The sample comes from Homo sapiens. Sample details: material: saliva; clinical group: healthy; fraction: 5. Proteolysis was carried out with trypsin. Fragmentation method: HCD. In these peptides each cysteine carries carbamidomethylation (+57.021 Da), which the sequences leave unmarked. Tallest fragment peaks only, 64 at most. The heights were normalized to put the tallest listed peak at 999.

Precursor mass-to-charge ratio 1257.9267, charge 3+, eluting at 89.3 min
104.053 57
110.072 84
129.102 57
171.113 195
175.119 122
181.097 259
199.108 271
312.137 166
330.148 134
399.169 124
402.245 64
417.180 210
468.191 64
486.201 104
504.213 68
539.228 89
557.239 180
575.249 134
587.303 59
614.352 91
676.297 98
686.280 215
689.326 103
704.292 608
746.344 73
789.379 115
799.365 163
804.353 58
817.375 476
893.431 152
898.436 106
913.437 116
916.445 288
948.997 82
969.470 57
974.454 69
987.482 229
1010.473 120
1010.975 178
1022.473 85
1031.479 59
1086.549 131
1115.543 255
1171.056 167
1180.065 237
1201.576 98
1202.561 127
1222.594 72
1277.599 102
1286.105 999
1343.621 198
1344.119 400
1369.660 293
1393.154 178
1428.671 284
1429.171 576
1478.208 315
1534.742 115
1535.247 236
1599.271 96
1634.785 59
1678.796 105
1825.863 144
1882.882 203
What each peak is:
y1 +R	175.12
y3 +VQ	402.25
y8	893.43
y9 +E	1022.47
y11 +SL	1222.59
y12 +F	1369.66
y16	1825.86
y16++	913.44
y17 +G	1882.88
y18++ +H	1010.47
y20++ +PI	1115.54
y21++ +E	1180.07
y23++ +PD	1286.11
y24++ +D	1343.62
y25++ +V	1393.15
y26++ +A	1428.67
y27++ +V	1478.21
y28++ +I	1534.74
y29++ +E	1599.27
y30++ +A	1634.79
b2 +PT	199.11
b3 +M	330.15
b4 +S	417.18
b5 +S	504.21
b6 +A	575.25
b7 +E	704.29
b8 +I	817.38
b9 +V	916.45
b10 +A	987.48
b11 +V	1086.55
b12 +D	1201.58
y7-NH3	789.38
y21-H2O++	1171.06
y23-NH3++	1277.60
b2-H2O	181.10
b3-H2O	312.14
b4-H2O	399.17
b5-H2O	486.20
b6-H2O	557.24
b7-H2O	686.28
b8-H2O	799.37
b9-H2O	898.44
b10-H2O	969.47
a2	171.11
a7	676.30
internal PDEPIH	689.33
immonium M	104.05
immonium H	110.07
y18++ iso1	1010.98
y24++ iso1	1344.12
y26++ iso1	1429.17
y28++ iso1	1535.25
Likeliest peptide: PTMSSAEIVAVDPDEPIHGPPFDFSLESSTSEVQR - confident
Theoretical neutral mass: 3770.7622 Da | Intensity explained: 92% | Protein: Desmocollin-2 (DSC2, Q02487) | Taxon: Homo sapiens | Order not shown by the fragments: P1-T2, P13-D14, P16-I17, P20-D23, S25-L26, S28-E32, V33-Q34